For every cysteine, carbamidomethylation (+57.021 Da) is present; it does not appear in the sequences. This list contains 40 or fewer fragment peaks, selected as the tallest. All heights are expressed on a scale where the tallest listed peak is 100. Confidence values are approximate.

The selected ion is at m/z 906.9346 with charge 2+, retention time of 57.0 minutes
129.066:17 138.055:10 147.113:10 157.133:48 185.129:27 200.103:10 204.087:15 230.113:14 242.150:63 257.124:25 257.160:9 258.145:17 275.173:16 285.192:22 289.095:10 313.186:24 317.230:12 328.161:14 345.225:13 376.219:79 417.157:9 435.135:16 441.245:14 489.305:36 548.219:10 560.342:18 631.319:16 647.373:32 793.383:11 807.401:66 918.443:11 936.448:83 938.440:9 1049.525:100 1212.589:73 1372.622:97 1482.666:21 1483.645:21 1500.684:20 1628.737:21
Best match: AIGAQCYLECSALTQK
Est. probability: 99%
Lower-ranked matches: nothing close
Calculated mass: 1811.8546 Da
Error: +0.0 ppm
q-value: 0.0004
Measured neutral mass: 1811.855 Da
Peak assignments: 129.066 = internal GA, 147.113 = y(1), 157.133 = a(2), 185.129 = b(2), 200.103 = internal AQ, 230.113 = internal TQ, 242.150 = b(3), 257.124 = internal GAQ, 257.160 = y(2)-H2O, 258.145 = y(2)-NH3, 275.173 = y(2), 285.192 = a(4), 289.095 = internal QC, 313.186 = b(4), 376.219 = y(3), 417.157 = internal GAQC, 441.245 = b(5), 489.305 = y(4), 560.342 = y(5), 647.373 = y(6), 807.401 = y(7), 918.443 = y(8)-H2O, 936.448 = y(8), 1049.525 = y(9), 1212.589 = y(10), 1372.622 = y(11), 1482.666 = y(12)-H2O, 1483.645 = y(12)-NH3, 1500.684 = y(12), 1628.737 = y(14)

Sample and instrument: Species listed for the study: Homo sapiens and Mus musculus. enzyme=trypsin. Measured on Q Exactive.